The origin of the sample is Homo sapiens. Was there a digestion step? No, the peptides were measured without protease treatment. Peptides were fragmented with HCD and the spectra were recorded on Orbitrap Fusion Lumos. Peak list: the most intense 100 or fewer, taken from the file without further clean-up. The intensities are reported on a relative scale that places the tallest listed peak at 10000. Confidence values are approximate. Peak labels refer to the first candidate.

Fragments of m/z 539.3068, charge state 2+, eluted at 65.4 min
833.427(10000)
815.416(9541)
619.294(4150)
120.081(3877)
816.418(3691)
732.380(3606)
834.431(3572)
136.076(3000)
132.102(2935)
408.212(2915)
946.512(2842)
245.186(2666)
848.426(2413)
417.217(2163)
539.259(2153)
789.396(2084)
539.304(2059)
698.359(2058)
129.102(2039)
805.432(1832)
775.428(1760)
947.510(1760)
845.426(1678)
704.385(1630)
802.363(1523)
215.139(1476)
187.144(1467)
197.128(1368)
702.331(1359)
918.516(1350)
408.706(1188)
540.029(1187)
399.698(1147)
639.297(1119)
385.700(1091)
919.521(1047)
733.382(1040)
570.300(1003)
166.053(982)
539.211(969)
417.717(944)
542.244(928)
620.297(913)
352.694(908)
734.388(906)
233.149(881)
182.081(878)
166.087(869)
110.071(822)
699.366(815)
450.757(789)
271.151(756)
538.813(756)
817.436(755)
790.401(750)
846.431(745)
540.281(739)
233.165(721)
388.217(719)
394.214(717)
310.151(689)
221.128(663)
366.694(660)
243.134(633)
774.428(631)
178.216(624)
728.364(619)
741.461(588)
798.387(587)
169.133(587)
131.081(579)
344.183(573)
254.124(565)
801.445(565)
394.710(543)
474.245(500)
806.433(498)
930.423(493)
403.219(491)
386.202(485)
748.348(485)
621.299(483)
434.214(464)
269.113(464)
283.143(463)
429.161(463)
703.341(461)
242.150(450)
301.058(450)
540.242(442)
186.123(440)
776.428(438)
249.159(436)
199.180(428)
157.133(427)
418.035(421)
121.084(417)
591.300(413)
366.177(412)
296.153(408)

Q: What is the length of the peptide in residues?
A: Residues: 9.

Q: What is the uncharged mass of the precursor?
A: By the relation M = (m/z − 1.00728) × 2, M is 1076.599 Da.

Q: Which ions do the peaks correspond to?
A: 132.10 [y1] | 245.19 [y2] | 271.15 [b2] | 434.21 [b3] | 619.29 [b5] | 310.15 [b5^2] | 732.38 [b6] | 366.69 [b6^2] | 833.43 [b7] | 417.22 [b7^2] | 946.51 [b8] | 254.12 [b2-17] | 815.42 [b7-18] | 408.21 [b7-18^2] | 408.71 [b7-17^2] | 591.30 [a5] | 704.39 [a6] | 805.43 [a7] | 918.52 [a8] | 539.30 [p^2] | 187.14 [int(LT-28)] | 197.13 [int(LT-18)] | 215.14 [int(LT)] | 242.15 [int(QL)] | 136.08 [imm(Y)] | 417.72 [b7^2 13C] | 620.30 [b5 13C] | 621.30 [b5 13C2] | 733.38 [b6 13C] | 734.39 [b6 13C2] | 806.43 [a7 13C] | 816.42 [b7-18 13C] | 834.43 [b7 13C] | 919.52 [a8 13C] | 947.51 [b8 13C]

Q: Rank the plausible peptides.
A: NRYGQLTIL (prob. 0.99)

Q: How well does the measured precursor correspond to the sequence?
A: The error is +1.1 ppm, given a calculated m/z of 539.3062.

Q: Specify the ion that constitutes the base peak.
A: The identity of the m/z 833.427 peak is b7: the first 7 residues (NRYGQLT), charge 1+.

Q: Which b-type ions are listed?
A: b2, b3, b5, b6, b7 and b8.

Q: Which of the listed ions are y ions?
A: y1 and y2.